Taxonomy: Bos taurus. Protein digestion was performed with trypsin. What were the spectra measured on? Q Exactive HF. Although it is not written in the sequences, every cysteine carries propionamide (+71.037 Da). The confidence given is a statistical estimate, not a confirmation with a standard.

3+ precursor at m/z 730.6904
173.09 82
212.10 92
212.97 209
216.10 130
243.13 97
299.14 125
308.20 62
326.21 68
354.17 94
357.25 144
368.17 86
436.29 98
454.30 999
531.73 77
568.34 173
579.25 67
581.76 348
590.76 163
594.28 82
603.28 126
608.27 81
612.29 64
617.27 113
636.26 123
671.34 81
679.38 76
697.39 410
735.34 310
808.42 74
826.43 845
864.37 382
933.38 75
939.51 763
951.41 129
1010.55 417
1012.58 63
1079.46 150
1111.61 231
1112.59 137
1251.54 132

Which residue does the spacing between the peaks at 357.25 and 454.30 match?
The observed gap, 97.05, agrees with the residue mass of proline (P), 97.05.

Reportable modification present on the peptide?
Yes. Mods: oxidation on M5.

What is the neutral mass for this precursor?
Result 2189.049 Da; calc: (m/z − 1.00728) × 3.

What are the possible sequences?
KSESM(+15.99)GVESQTALEENPPLK
Probability correct: 99%
Other possibilities: none close

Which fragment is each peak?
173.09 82 b3 2+
212.10 92 int(NP)
212.97 209 ?
216.10 130 int(SQ)
243.13 97 int(LE)
299.14 125 ?
308.20 62 int(PPL)
326.21 68 ?
354.17 94 ?
357.25 144 y3
368.17 86 b7 2+
436.29 98 y4-H2O
454.30 999 y4
531.73 77 b10-NH3 2+
568.34 173 y5
579.25 67 b5
581.76 348 b11-H2O 2+
590.76 163 b11 2+
594.28 82 ?
603.28 126 ?
608.27 81 a6
612.29 64 ?
617.27 113 b12-H2O 2+
636.26 123 b6
671.34 81 b7-CH4SO
679.38 76 y6-H2O
697.39 410 y6
735.34 310 b7
808.42 74 y7-H2O
826.43 845 y7
864.37 382 b8
933.38 75 ?
939.51 763 y8
951.41 129 b9
1010.55 417 y9
1012.58 63 ?
1079.46 150 b10
1111.61 231 y10
1112.59 137 ?
1251.54 132 b12

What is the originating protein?
Small ribosomal subunit protein mS23 (MRPS23, Q2NL27), residues 150 to 169.

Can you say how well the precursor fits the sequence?
Compared with the calculated m/z (730.6913), the error amounts to -1.3 ppm.